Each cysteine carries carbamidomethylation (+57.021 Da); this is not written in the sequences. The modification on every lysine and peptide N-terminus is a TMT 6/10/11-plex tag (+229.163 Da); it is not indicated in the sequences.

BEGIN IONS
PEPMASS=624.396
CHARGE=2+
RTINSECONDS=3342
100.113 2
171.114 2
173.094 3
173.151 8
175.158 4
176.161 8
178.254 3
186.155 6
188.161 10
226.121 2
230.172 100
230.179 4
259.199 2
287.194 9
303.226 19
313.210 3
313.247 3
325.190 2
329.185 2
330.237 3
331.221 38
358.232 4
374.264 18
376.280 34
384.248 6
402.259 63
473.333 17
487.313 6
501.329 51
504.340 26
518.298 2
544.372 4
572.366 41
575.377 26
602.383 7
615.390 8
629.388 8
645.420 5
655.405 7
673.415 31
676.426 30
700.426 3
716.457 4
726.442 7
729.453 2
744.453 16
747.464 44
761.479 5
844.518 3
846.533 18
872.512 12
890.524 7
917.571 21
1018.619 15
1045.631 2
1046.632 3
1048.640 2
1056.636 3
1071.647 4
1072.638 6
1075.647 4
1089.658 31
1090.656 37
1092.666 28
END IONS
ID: TAVATAQK
Estimated confidence: 99%
Explained intensity: 73%; Backbone bonds with an ion: 7 of 7; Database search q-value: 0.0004; Order taken from the database: none
Assigned peaks:
230.172	tag ion
402.259	b2
501.329	b3
747.464	y5
572.366	b4
331.221	b1
376.280	y1
673.415	b5
676.426	y4
504.340	y2
575.377	y3
917.571	y7
303.226	a1
374.264	a2
846.533	y6
473.333	a3
744.453	b6
872.512	b7
615.390	precursor-18^2
726.442	b6-18
655.405	b5-18
384.248	b2-18
487.313	y2-17
645.420	a5
544.372	a4
716.457	a6
844.518	a7
173.094	int AT
171.114	int AV
729.453	y5-18

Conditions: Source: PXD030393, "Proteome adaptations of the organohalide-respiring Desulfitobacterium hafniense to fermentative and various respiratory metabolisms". Sample organism: Desulfitobacterium hafniense DCB-2. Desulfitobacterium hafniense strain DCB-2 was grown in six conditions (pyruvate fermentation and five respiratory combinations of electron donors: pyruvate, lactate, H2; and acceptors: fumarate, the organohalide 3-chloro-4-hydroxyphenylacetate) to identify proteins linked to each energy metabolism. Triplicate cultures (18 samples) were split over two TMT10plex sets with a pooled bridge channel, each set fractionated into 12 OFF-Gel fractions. Recorded for this sample: strain: DCB-2; material: cells; extract: OFF-Gel peptide fraction; fraction: 12. Protease for the digest: trypsin. Acquisition details: instrument Orbitrap Fusion Lumos, fragmentation HCD.